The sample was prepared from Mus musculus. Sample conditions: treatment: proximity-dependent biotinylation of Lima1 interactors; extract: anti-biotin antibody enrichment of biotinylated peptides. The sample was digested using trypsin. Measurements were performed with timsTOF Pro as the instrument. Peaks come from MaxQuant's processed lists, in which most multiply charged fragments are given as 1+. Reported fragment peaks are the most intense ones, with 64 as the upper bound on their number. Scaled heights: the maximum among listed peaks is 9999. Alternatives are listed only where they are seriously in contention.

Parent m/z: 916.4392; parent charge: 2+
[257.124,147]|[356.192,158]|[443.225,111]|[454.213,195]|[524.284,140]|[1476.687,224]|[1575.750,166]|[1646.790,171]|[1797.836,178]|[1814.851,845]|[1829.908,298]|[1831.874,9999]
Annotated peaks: y3 = 454.213 | y13 = 1476.687 | y14 = 1575.750 | y15 = 1646.790 | b3 = 257.124 | b4 = 356.192 | b5 = 443.225 | b6-H2O = 524.284 | parent = 1831.874
Possible identities:
1. NAAVSVNDHSALAQFC[Carbamidomethyl]K: 90%
PTMs: carbamidomethylation on C16 | Formula: C77H122N24O26S | Calculated monoisotopic mass: 1830.8683 Da | Precursor error: -2.4 ppm | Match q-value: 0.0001 | Protein match: Trifunctional purine biosynthetic protein adenosine-3 (Gart, Q64737) | Position in protein: 47-63 | Observed mass: 1830.864 Da | Residues the ladder does not order: N1-A2, V6-Q14, F15-K17